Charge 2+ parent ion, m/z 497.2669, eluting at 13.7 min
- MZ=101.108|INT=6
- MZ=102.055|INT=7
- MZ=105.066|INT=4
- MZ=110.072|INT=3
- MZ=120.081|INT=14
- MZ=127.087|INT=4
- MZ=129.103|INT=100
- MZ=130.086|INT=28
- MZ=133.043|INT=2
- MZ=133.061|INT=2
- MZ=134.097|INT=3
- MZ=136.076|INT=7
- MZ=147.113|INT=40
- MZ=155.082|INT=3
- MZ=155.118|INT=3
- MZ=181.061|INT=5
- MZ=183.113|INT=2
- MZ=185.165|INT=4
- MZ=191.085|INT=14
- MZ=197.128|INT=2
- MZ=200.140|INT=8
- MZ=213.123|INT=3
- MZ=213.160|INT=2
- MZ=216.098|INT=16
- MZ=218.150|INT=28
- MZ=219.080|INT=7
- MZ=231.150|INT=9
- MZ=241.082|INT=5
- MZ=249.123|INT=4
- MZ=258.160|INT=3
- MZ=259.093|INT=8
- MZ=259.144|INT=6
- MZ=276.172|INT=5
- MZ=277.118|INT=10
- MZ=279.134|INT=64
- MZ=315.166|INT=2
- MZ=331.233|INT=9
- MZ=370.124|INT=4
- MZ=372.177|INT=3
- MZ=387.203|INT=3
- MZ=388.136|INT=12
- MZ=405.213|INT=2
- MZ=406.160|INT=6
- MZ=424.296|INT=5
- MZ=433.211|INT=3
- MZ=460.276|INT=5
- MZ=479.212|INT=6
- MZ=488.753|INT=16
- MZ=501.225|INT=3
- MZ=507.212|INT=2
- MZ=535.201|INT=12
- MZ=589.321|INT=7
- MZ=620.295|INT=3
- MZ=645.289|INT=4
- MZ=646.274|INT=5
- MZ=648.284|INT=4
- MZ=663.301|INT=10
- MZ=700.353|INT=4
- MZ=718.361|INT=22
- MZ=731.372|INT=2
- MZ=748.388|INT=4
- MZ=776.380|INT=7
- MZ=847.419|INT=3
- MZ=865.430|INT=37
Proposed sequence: KFEEEALK
Chance of being right: 75%
Measured neutral mass: 992.519 Da
Annotated peaks:
* 101.108 = a1+
* 102.055 = E immonium
* 120.081 = F immonium
* 129.103 = y1-H2O+
* 130.086 = y1-NH3+
* 147.113 = y1+
* 258.160 = b2-H2O+
* 259.144 = b2-NH3+
* 276.172 = b2+
* 331.233 = y3+
* 370.124 = internal EEE-H2O
* 387.203 = b3-H2O+
* 388.136 = internal EEE
* 405.213 = b3+
* 406.160 = internal FEE
* 460.276 = y4+
* 488.753 = p-NH3++
* 535.201 = internal FEEE
* 589.321 = y5+
* 645.289 = b5-H2O+
* 646.274 = b5-NH3+
* 663.301 = b5+
* 700.353 = y6-H2O+
* 718.361 = y6+
* 847.419 = b7+
* 865.430 = y7+

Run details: The proteins were cleaved with trypsin. These are HCD spectra acquired on Q Exactive HF.